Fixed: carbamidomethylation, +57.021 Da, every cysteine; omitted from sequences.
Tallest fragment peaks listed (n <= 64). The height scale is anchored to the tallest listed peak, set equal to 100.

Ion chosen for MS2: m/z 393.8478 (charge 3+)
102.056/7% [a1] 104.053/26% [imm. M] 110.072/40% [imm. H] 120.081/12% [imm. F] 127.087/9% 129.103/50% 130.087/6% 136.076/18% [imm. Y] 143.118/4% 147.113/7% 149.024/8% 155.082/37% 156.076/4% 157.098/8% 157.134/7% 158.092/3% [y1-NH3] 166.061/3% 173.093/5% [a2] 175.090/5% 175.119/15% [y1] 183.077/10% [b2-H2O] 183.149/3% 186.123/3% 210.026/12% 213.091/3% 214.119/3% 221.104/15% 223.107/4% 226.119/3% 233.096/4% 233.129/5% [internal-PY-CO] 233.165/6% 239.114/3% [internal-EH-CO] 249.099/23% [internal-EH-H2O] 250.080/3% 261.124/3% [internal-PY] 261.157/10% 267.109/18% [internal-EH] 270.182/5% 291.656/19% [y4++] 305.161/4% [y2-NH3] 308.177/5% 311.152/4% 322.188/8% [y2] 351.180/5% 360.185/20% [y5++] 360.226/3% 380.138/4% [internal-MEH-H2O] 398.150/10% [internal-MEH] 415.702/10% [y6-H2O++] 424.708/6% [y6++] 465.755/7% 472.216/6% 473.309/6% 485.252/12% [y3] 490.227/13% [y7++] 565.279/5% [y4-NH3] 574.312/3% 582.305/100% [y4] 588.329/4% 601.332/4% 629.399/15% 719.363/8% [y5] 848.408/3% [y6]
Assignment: EAMEHPYFR
How sure: 99%
Calculated mass: 1178.5179 Da
Precursor error: +3.1 ppm
From protein: non-specific serine/threonine protein kinase (PF3D7_1108400, Q8IIR9)
Position in protein: 321-329
Taxon: Plasmodium falciparum
Residues the ladder does not order: E1-A2
Likely interfering peptide: GVGVLVNK (2+, m/z 393.25): 147.113 y1; 157.098 b2; 214.119 b3; 261.157 y2; 360.226 y3; 473.309 y4; 629.399 y6

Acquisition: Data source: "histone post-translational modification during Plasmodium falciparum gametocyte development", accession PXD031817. The sample analysed here came from Plasmodium falciparum 3D7. The study characterizes histone post-translational modifications in Plasmodium falciparum gametocytes across development. Histones were extracted from early (day 4, stage II), middle (day 8, stage III-IV) and late (day 12, stage V) gametocytes and analysed by mass spectrometry. Saponin-released gametocytes lysed in Triton buffer; histones acid-extracted (0.25 M HCl), TCA-precipitated, separated by SDS-PAGE, three gel slices digested with trypsin, chymotrypsin or elastase; NanoAcquity nanoLC coupled to Q Exactive Plus Orbitrap MS/MS. Experimental condition: strain: 3D7; material: gametocytes; extract: acid-extracted histones, in-gel digest. The protease here was trypsin. The measurements were made on Q Exactive Plus.